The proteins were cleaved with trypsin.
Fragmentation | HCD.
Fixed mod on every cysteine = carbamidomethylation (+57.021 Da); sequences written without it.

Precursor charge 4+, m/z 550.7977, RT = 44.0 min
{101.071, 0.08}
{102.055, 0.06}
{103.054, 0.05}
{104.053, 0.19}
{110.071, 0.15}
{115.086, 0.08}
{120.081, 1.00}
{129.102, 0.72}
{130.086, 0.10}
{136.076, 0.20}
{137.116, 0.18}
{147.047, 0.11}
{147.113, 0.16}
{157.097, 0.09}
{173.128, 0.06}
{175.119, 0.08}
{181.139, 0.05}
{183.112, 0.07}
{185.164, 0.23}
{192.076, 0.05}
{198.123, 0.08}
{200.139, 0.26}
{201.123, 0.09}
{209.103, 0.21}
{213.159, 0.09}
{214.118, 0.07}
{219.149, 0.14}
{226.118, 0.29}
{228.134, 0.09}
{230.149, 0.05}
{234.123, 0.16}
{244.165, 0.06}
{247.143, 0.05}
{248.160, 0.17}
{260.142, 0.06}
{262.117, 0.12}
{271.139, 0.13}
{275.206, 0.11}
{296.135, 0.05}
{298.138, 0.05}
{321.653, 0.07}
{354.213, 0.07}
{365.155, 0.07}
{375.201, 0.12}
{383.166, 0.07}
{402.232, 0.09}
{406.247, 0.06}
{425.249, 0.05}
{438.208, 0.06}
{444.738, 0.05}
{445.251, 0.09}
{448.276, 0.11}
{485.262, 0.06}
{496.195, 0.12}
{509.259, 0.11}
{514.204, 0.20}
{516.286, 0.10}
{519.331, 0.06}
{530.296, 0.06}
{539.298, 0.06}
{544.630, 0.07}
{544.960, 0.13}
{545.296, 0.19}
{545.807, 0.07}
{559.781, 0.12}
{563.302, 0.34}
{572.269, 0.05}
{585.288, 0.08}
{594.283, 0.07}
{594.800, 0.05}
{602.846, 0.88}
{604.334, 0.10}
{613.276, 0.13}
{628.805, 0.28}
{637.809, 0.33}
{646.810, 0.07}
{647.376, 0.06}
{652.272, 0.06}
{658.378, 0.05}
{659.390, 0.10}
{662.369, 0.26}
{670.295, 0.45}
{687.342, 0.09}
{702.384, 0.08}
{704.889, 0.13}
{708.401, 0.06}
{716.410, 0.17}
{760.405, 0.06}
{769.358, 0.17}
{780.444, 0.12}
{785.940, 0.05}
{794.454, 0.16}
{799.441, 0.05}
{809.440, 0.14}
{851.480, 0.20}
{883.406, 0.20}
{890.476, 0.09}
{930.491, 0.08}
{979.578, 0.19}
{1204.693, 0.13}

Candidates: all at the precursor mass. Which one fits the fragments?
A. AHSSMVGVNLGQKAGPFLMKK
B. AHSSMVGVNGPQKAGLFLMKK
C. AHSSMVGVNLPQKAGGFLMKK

Answer C: AHSSMVGVNLPQKAGGFLMKK. The number of matched b and y ions is 18 for A, 15 for B and 21 for C.

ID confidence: very strong, 99%
Peak identities:
101.071,immonium Q
104.053,immonium M
110.071,immonium H
120.081,immonium F
129.102,y1-18
130.086,y1-17
147.113,y1
157.097,internal-VG
198.123,internal-PQ-28
200.139,internal-KA
209.103,b2
214.118,internal-VN
226.118,internal-PQ
228.134,internal-NL
260.142,internal-MK
262.117,internal-GGF
271.139,internal-GVN
275.206,y2
296.135,b3
298.138,b6-18^2
354.213,internal-PQK
365.155,b4-18
375.201,internal-GGFL
383.166,b4
402.232,y11^3
406.247,y3
425.249,internal-PQKA
496.195,b5-18
514.204,b5
519.331,y4
545.807,y10-17^2
602.846,y11^2
613.276,b6
659.390,y12^2
670.295,b7
716.410,y13^2
769.358,b8
780.444,y7
785.940,y15-17^2
794.454,y15^2
851.480,y8
883.406,b9
979.578,y9
1204.693,y11